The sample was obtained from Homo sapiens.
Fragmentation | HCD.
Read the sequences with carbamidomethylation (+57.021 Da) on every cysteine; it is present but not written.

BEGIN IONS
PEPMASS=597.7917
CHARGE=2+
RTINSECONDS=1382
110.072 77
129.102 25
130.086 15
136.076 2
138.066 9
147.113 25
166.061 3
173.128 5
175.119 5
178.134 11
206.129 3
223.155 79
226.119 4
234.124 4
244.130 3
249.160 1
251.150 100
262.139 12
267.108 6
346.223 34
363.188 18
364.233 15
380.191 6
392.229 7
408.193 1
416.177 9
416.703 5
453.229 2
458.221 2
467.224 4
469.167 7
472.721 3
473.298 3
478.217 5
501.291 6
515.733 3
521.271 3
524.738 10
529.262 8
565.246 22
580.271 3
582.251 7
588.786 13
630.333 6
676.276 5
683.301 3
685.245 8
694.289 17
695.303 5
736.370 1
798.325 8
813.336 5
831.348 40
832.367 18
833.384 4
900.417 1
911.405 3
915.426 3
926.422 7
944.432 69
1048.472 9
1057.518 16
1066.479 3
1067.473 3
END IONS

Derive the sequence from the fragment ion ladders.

Precursor: m/z 597.7917; charge: 2+; neutral mass: 1193.569 Da.

y ladder, starting at 19.018 for water plus a proton, read from the C-terminus:
y1 147.113: +128.095 = K
y2 262.139: +115.026 = D
y3 363.188: +101.049 = T
y4 478.217: +115.029 = D
y5 565.246: +87.029 = S
y6 694.289: +129.043 = E
y7 831.348: +137.059 = H
y8 944.432: +113.084 = L/I
y9 1057.518: +113.086 = L/I
Gap between the last y ion and the whole peptide (MH+): 137.06 = H

b series, N-terminal residue first, counted from a proton (1.007):
b2 251.150: +250.143 = maybe H + L/I; order not shown
b3 364.233: +113.083 = L/I
b4 501.291: +137.058 = H
b5 630.333: +129.042 = E
b ion 1048.472: +418.139 = a gap of unknown composition
From: last b ion; to: whole peptide (MH+ - H2O); difference: 128.09 = K

The spectrum matches HLLHESDTDK, whose calculated mass is 1193.568 Da. Note that the steps do not separate L from I.

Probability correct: 0.99
Annotated peaks:
110.072	immonium H
129.102	y1-H2O
130.086	y1-NH3
147.113	y1
223.155	a2
244.130	y2-H2O
251.150	b2
262.139	y2
267.108	internal HE
346.223	b3-H2O
363.188	y3
364.233	b3
380.191	internal LHE
416.177	y7++
416.703	b7++
458.221	b8-H2O++
467.224	b8++
469.167	internal HESD
472.721	y8++
473.298	a4
478.217	y4
501.291	b4
515.733	b9-H2O++
524.738	b9++
529.262	y9++
565.246	y5
588.786	p-H2O++
630.333	b5
676.276	y6-H2O
694.289	y6
813.336	y7-H2O
831.348	y7
915.426	b8-H2O
926.422	y8-H2O
944.432	y8
1048.472	b9
1057.518	y9